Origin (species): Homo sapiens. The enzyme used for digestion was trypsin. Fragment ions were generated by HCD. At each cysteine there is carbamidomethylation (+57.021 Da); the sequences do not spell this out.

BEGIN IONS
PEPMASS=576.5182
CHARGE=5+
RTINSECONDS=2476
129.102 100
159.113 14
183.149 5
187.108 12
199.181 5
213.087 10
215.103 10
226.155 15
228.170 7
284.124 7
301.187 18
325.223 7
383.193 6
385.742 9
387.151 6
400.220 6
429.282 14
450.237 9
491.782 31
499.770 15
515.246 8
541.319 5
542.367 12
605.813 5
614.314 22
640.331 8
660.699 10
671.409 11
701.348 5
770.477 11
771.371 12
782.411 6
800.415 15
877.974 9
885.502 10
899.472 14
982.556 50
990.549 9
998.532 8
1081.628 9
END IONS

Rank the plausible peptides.
VKGDVDVSVPKVEGEMKVPDVEIKGPK - 98%

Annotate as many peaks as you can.
ion	m/z
y1-H2O+	129.102
int(VS-CO)	159.113
int(VS)	187.108
int(PD)	213.087
int(DV)	215.103
y2-H2O+	226.155
b2+	228.170
y3+	301.187
int(VPK)	325.223
b4-NH3+	383.193
y7++	385.742
int(GDVD)	387.151
b4+	400.220
y4+	429.282
y9++	491.782
y10++	541.319
y5+	542.367
b6+	614.314
int(PKVEGE)	640.331
y18+++	660.699
y6+	671.409
y7+	770.477
b8-H2O+	782.411
b8+	800.415
y16++	877.974
y8+	885.502
y9+	982.556
y18++	990.549
y10+	1081.628

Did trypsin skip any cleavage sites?
Missed cleavages: 4; C-terminal to K2, K11, K17 and K24.

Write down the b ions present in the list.
b2, b4, b6 and b8.

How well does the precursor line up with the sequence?
Compared with the calculated m/z (576.5177), the error amounts to +0.9 ppm.

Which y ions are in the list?
y3, y4, y5, y6, y7, y8, y9, y10, y16 and y18.